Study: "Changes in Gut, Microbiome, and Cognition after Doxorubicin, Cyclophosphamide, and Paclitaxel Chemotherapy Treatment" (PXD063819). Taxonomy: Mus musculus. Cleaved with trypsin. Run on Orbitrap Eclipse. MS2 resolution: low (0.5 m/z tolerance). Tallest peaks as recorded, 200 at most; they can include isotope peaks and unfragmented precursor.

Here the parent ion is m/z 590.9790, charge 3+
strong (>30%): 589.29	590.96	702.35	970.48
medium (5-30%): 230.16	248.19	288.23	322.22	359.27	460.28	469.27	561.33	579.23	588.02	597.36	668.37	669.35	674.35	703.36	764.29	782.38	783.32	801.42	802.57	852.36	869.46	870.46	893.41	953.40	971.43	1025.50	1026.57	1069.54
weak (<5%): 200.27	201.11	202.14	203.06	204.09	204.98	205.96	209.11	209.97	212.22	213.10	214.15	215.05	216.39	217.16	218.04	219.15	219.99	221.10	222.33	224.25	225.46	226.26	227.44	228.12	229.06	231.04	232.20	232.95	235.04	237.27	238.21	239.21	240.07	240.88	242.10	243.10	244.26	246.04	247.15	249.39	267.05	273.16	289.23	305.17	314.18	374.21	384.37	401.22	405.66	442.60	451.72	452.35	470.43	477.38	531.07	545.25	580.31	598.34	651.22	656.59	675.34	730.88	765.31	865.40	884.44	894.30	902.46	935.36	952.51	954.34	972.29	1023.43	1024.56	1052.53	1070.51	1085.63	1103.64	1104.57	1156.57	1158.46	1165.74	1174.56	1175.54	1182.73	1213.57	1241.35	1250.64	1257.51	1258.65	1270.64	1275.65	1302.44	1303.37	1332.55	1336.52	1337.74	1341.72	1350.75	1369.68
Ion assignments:
  322.22 y(2)+
  469.27 y(3)+
  597.36 y(4)+
  668.37 y(5)+
  782.38 y(6)+
  869.46 y(7)+
  970.48 y(8)+
  1069.54 y(9)+
  656.59 y(11)++
  359.27 b(1)+
  460.28 b(2)+
  702.35 b(4)+
  801.42 b(5)+
  902.46 b(6)+
  588.02 b(9)++
  305.17 y(2)-NH3+
  952.51 y(8)-H2O+
  953.40 y(8)-NH3+
  1052.53 y(9)-NH3+
  561.33 a(3)+
  674.35 a(4)+
  470.43 y(3)+ M+1
  598.34 y(4)+ M+1
  669.35 y(5)+ M+1
  703.36 b(4)+ M+1
  783.32 y(6)+ M+1
  802.57 b(5)+ M+1
  870.46 y(7)+ M+1
  954.34 y(8)-NH3+ M+1
  971.43 y(8)+ M+1
  1070.51 y(9)+ M+1
Best hit: [+229.1629]-ETEIVTSNAQFFR (prob. 0.99)
Mods: a TMT 6/10/11-plex tag on the N-terminus | Formula: C76[13C]4H124N19[15N]O25 | Calculated monoisotopic mass: 1769.9151 Da | Precursor mass error: +0.0 ppm | Matched intensity: 49% | Bond coverage: 10 of 12 | Order taken from the database: E3-I4, F12-R13